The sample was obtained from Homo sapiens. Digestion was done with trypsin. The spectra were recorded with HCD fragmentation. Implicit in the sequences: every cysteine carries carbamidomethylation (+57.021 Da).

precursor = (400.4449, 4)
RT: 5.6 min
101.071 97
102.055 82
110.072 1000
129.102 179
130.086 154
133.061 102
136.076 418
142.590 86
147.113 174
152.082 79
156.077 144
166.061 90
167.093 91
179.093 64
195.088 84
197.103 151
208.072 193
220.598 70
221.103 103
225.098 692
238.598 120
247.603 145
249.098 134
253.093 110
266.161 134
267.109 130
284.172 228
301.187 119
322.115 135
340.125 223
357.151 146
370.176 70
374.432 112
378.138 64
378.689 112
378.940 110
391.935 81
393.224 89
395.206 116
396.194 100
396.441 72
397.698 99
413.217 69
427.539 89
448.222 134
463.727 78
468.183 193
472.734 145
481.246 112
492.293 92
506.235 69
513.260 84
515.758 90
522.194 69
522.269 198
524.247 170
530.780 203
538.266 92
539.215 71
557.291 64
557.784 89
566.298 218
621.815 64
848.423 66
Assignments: 147.113: y1 +K; 284.172: y2 +H; 142.590: y2^2; 413.217: y3 +E; 481.246: y7^2; 530.780: y8^2 +V; 566.298: y9^2 +A; 378.689: y12^4 +HDQ; 225.098: b2 +SH; 340.125: b3 +D; 468.183: b4 +Q; 397.698: b7^2 +AVR; 448.222: b8^2 +T; 396.194: b10^3 +YQ; 129.102: y1-18; 130.086: y1-17; 266.161: y2-18; 395.206: y3-18; 524.247: y4-17; 472.734: y7-17^2; 522.269: y8-17^2; 557.291: y9-18^2; 557.784: y9-17^2; 621.815: y10-17^2; 322.115: b3-18; 522.194: b5-17; 197.103: a2; 249.098: int EH-18; 253.093: int HD; 267.109: int EH; 101.071: immonium Q; 102.055: immonium E; 110.072: immonium H; 136.076: immonium Y; 378.940: y12^4 M+1
Top hit: SHDQAVRTYQEHK [0.90]
Mods: none | Chemical formula: C67H103N23O23 | Monoisotopic mass: 1597.7597 Da | Mass error: -5.8 ppm | Protein: Leukotriene A-4 hydrolase (LTA4H, P09960) | Location: 581-593 | Protein's organism: Homo sapiens | Observed mass: 1597.750 Da | Order not fixed by the main ion series: Y9-Q10